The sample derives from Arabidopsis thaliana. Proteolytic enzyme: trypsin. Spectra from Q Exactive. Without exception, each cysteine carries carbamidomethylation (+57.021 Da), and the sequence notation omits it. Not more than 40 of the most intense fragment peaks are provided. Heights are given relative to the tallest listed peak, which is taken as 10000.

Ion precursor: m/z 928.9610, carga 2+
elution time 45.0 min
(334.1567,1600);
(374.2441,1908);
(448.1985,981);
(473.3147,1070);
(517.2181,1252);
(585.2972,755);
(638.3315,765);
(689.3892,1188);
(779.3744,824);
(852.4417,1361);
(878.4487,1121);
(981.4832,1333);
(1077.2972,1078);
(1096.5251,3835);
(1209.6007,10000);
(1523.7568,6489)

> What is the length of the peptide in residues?
The peptide is 15 residues long.

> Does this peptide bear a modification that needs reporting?
No modification to report.

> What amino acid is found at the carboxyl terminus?
That is lysine (K).

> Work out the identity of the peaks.
374.24  y3
473.31  y4
689.39  y6
852.44  y7
981.48  y8
1096.53  y9
1209.60  y10
1523.76  y13
334.16  b2
448.20  b3
517.22  b4-H2O

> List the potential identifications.
WFNSILDEYSEVLNK
ID confidence: almost certain
Other candidates: n/a

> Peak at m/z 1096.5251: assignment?
The peak at m/z 1096.5251 is the ion y9, which here means the last 9 residues (DEYSEVLNK), charge 1+.

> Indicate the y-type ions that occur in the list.
y3, y4, y6, y7, y8, y9, y10 and y13.

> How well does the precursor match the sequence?
Theory gives m/z 928.9569; the error is then +4.4 ppm.